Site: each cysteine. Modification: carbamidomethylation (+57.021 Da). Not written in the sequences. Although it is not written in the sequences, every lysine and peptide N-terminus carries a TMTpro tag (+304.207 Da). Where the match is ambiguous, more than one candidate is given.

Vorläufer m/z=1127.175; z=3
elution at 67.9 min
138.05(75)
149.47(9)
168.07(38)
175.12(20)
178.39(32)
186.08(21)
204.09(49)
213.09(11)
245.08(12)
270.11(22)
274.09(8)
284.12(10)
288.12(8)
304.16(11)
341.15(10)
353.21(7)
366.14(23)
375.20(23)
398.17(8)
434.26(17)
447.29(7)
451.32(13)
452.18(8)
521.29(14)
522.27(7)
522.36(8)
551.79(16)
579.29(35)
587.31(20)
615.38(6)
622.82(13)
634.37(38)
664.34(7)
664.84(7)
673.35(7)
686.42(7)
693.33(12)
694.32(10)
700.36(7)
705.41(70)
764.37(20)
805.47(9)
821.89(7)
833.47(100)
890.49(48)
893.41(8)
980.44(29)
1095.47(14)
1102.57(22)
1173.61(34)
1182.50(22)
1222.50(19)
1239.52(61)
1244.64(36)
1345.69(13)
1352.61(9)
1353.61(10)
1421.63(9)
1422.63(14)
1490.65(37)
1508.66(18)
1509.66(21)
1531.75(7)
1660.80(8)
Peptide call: ESLAQGPDAATADELSS(+79.97)LGSDSEANGFAER
Confidence: 0.70
Other contenders: ESLAQGPDAATADELS(+79.97)SLGSDSEANGFAER (0.25)
The doubt is over which residue is modified.
Neutral mass: 3378.503 Da
Annotated peaks, assuming the first: 175.12 is y1 | 213.09 is int PD | 245.08 is int DE | 270.11 is int GPD | 284.12 is int PDA | 288.12 is int TAD | 304.16 is y2 | 341.15 is int GPDA | 375.20 is y3 | 398.17 is int QGPD | 434.26 is b1 | 521.29 is b2 | 522.27 is y4 | 579.29 is y5 | 634.37 is b3 | 693.33 is y6 | 705.41 is b4 | 764.37 is y7 | 805.47 is a5 | 833.47 is b5 | 890.49 is b6 | 893.41 is y8 | 980.44 is y9 | 1095.47 is y10 | 1102.57 is b8 | 1173.61 is b9 | 1182.50 is y11 | 1222.50 is y12-NH3 | 1239.52 is y12 | 1244.64 is b10 | 1345.69 is b11 | 1352.61 is y13 | 1353.61 is y13 13C | 1421.63 is y14-H3PO4 | 1422.63 is y14-H3PO4 13C | 1508.66 is y15-H3PO4 | 1509.66 is y15-H3PO4 13C | 1531.75 is b13 | 1660.80 is b14

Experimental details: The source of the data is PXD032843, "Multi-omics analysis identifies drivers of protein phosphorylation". Sample from Mus musculus. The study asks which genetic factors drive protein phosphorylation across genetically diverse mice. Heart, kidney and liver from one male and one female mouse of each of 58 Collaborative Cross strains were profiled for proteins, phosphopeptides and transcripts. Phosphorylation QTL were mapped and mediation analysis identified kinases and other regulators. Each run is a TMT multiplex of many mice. Proteolytic enzyme: trypsin. How were the ions fragmented? By HCD.